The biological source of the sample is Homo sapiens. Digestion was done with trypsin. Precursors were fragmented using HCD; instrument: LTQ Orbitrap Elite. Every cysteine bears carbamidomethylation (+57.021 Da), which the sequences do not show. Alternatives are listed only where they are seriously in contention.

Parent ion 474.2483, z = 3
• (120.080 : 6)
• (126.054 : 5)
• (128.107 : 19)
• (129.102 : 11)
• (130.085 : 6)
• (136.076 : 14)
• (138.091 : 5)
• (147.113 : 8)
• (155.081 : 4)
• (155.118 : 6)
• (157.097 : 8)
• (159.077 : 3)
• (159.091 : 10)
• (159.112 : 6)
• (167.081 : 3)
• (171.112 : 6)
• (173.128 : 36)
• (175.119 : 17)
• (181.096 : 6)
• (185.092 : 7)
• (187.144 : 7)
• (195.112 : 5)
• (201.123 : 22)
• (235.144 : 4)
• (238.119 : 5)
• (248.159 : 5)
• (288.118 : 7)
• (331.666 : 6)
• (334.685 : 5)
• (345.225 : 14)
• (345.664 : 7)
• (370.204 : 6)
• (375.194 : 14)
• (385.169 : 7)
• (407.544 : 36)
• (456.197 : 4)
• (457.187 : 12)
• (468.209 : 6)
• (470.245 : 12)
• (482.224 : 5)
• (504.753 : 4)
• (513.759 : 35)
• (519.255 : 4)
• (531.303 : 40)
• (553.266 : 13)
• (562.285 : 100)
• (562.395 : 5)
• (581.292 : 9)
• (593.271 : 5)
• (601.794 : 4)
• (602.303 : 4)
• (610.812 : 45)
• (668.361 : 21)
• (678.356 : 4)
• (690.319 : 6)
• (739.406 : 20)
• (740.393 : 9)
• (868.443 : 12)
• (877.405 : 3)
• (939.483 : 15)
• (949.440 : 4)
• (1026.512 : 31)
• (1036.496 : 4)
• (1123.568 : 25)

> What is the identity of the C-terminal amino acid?
Arginine, written R.

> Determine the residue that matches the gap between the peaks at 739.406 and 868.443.
The gap equals 129.037 and corresponds to glutamate (E), which has a residue mass of 129.043.

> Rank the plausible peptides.
VTPPSAEAHWAVR - very strong

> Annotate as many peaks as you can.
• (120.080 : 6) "?"
• (126.054 : 5) "?"
• (128.107 : 19) "?"
• (129.102 : 11) "?"
• (130.085 : 6) "?"
• (136.076 : 14) "?"
• (138.091 : 5) "?"
• (147.113 : 8) "?"
• (155.081 : 4) "?"
• (155.118 : 6) "?"
• (157.097 : 8) "internal-PS-CO"
• (159.077 : 3) "internal-SA"
• (159.091 : 10) "imm W"
• (159.112 : 6) "?"
• (167.081 : 3) "internal-PS-H2O"
• (171.112 : 6) "internal-AV"
• (173.128 : 36) "a2+"
• (175.119 : 17) "y1+"
• (181.096 : 6) "?"
• (185.092 : 7) "internal-PS"
• (187.144 : 7) "?"
• (195.112 : 5) "internal-PP"
• (201.123 : 22) "b2+"
• (235.144 : 4) "?"
• (238.119 : 5) "?"
• (248.159 : 5) "?"
• (288.118 : 7) "internal-SAE"
• (331.666 : 6) "?"
• (334.685 : 5) "y5++"
• (345.225 : 14) "y3+"
• (345.664 : 7) "?"
• (370.204 : 6) "y6++"
• (375.194 : 14) "y10+++"
• (385.169 : 7) "?"
• (407.544 : 36) "y11+++"
• (456.197 : 4) "?"
• (457.187 : 12) "?"
• (468.209 : 6) "?"
• (470.245 : 12) "y8++"
• (482.224 : 5) "internal-PPSAE"
• (504.753 : 4) "y9-H2O++"
• (513.759 : 35) "y9++"
• (519.255 : 4) "?"
• (531.303 : 40) "y4+"
• (553.266 : 13) "internal-PPSAEA"
• (562.285 : 100) "y10++"
• (562.395 : 5) "?"
• (581.292 : 9) "?"
• (593.271 : 5) "internal-PSAEAH"
• (601.794 : 4) "?"
• (602.303 : 4) "y11-NH3++"
• (610.812 : 45) "y11++"
• (668.361 : 21) "y5+"
• (678.356 : 4) "?"
• (690.319 : 6) "?"
• (739.406 : 20) "y6+"
• (740.393 : 9) "?"
• (868.443 : 12) "y7+"
• (877.405 : 3) "?"
• (939.483 : 15) "y8+"
• (949.440 : 4) "?"
• (1026.512 : 31) "y9+"
• (1036.496 : 4) "?"
• (1123.568 : 25) "y10+"